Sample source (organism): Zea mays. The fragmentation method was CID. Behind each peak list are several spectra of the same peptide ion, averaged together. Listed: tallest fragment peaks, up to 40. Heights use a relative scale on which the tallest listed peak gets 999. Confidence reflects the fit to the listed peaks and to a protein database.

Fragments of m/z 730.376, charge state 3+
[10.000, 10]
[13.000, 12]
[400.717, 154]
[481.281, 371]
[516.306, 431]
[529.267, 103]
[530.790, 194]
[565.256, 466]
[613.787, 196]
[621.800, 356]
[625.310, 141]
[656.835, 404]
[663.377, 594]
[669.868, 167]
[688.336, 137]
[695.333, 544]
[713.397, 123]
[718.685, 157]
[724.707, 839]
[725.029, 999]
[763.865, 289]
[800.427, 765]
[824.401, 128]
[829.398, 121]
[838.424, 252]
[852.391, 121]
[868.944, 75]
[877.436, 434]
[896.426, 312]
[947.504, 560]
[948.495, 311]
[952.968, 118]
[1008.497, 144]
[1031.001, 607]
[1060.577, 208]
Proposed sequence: KGTIDQSFHDIFHFEVLR
Match confidence: probable, 90%
Chemical formula: C101H149N27O28; Residues the ladder does not order: G2-F8, H9-D10, E15-R18
Peaks accounted for: {"400.717": "y(6)^2+", "516.306": "y(4)", "530.790": "y(8)^2+", "565.256": "b(10)^2+", "621.800": "b(11)^2+", "625.310": "b(6)-H2O", "656.835": "y(10)^2+", "663.377": "y(5)", "695.333": "b(12)^2+", "763.865": "b(13)^2+", "800.427": "y(6)", "829.398": "y(13)-NH3^2+", "877.436": "b(8)", "947.504": "y(7)", "948.495": "y(7) isotope", "1031.001": "y(17)^2+", "1060.577": "y(8)"}